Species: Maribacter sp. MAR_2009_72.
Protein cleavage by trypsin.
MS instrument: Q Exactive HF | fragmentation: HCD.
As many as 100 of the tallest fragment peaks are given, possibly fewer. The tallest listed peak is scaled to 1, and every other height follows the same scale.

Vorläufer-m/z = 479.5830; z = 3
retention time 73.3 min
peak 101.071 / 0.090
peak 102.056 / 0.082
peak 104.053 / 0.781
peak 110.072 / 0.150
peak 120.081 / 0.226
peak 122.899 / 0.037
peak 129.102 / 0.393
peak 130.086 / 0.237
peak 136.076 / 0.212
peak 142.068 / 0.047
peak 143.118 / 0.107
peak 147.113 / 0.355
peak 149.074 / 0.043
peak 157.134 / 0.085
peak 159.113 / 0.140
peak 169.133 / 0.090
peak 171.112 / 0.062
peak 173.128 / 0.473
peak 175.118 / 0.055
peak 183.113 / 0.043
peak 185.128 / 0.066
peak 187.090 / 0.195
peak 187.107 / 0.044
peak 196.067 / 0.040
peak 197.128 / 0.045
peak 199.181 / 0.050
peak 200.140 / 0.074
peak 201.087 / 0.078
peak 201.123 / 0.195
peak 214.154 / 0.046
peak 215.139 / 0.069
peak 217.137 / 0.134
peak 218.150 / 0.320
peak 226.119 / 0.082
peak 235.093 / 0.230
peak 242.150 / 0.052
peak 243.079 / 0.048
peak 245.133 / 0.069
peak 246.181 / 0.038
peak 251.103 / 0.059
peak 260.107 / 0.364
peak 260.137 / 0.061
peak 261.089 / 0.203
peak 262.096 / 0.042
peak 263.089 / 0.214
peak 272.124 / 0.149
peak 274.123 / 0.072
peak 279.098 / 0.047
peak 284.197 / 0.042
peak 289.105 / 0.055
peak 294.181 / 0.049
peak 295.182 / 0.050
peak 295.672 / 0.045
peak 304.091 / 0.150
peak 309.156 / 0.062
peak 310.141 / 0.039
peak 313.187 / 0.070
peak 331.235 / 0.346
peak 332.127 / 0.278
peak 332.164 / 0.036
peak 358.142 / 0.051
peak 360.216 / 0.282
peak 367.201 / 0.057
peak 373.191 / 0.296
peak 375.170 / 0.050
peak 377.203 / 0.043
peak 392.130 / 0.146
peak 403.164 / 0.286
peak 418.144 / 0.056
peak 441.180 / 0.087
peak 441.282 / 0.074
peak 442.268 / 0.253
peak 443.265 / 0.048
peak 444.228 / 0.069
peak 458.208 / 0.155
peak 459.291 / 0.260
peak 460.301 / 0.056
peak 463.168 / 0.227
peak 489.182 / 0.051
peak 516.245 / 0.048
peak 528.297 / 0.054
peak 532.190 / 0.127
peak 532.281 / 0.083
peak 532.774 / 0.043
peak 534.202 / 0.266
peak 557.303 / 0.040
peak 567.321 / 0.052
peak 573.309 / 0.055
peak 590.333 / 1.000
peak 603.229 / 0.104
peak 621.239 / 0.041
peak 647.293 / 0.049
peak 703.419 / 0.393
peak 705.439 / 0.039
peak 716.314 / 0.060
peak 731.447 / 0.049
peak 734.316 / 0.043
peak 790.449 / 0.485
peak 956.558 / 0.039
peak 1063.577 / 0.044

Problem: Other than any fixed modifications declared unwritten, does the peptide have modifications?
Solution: None.

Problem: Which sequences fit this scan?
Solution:
1. MMEAALSLMQLAK (confidence 99%)

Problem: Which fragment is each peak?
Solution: 101.071 (imm(Q)); 102.056 (imm(E)); 104.053 (imm(M)); 129.102 (y1-H2O); 130.086 (y1-NH3); 147.113 (y1); 157.134 (internal AL-CO); 185.128 (internal AL); 200.140 (y2-H2O); 201.087 (internal EA); 201.123 (y2-NH3); 214.154 (internal QL-CO); 217.137 (internal LM-CO); 218.150 (y2); 235.093 (a2); 242.150 (internal QL); 243.079 (internal ME-H2O); 245.133 (internal LM); 260.107 (internal MQ); 261.089 (internal ME); 263.089 (b2); 272.124 (internal EAA); 295.672 (y5 2+); 313.187 (internal QLA); 331.235 (y3); 332.127 (internal MEA); 332.164 (internal SLM); 373.191 (internal LMQ); 392.130 (b3); 403.164 (internal MEAA); 441.282 (y4-H2O); 442.268 (y4-NH3); 443.265 (y8-H2O 2+); 444.228 (internal MQLA); 459.291 (y4); 463.168 (b4); 534.202 (b5); 573.309 (y5-NH3); 590.333 (y5); 647.293 (b6); 703.419 (y6); 716.314 (b7-H2O); 734.316 (b7); 790.449 (y7); 956.558 (y9-H2O)

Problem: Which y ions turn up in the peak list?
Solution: y1, y2, y3, y4, y5, y6 and y7.